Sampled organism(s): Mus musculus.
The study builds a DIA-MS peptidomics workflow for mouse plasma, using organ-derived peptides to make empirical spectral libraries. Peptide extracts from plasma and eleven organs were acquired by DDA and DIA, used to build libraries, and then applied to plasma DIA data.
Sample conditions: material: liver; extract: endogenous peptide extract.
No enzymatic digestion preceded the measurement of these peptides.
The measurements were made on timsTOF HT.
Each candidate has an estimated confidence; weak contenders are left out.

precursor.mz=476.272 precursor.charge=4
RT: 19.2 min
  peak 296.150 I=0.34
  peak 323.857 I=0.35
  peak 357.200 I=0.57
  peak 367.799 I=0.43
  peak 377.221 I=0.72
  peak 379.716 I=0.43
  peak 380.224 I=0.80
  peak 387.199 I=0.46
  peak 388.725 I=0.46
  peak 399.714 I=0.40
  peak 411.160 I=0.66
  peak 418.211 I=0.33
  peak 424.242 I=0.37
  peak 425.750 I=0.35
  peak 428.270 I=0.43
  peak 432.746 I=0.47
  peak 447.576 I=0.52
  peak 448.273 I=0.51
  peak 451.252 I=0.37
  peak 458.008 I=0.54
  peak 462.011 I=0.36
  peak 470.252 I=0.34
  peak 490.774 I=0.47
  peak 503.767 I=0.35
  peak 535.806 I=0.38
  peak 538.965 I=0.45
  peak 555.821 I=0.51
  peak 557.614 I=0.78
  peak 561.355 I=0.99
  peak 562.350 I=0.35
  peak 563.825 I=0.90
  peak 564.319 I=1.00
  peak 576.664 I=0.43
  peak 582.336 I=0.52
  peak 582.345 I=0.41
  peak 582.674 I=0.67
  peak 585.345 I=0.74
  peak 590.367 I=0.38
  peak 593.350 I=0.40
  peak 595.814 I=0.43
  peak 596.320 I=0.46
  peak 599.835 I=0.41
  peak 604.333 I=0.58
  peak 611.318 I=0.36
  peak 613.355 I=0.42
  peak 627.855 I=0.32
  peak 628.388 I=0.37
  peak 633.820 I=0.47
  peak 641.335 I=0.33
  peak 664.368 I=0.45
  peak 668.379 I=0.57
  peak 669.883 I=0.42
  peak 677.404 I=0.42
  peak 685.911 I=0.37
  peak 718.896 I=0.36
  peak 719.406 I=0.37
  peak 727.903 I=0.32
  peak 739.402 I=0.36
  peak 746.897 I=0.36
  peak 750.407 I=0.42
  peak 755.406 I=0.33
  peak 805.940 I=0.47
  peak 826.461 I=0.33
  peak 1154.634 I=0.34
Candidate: GTLRYKGYSKALNGFVK, probability 90%
PTMs: none
Formula: C88H140N24O23
Calculated mass: 1901.0523 Da
Intensity explained: 20%
From protein: Alpha-aminoadipic semialdehyde synthase, mitochondrial (Aass, Q99K67)
Protein positions: 723-739
Taxon: Mus musculus
Precursor neutral mass: 1901.059 Da
Order taken from the database: G1-K6, S9-K10, N13-G14, F15-K17
Matched peaks: y(5) at 564.319; y(10)²⁺ at 563.825; b(11)-H2O²⁺ at 604.333; b(7)²⁺ at 388.725; b(7)-H2O²⁺ at 379.716; b(12)²⁺ at 669.883; y(6) at 677.404; b(6) at 719.406; b(14)-NH3²⁺ at 746.897; b(8)²⁺ at 470.252; b(10) at 1154.634; b(14)²⁺ at 755.406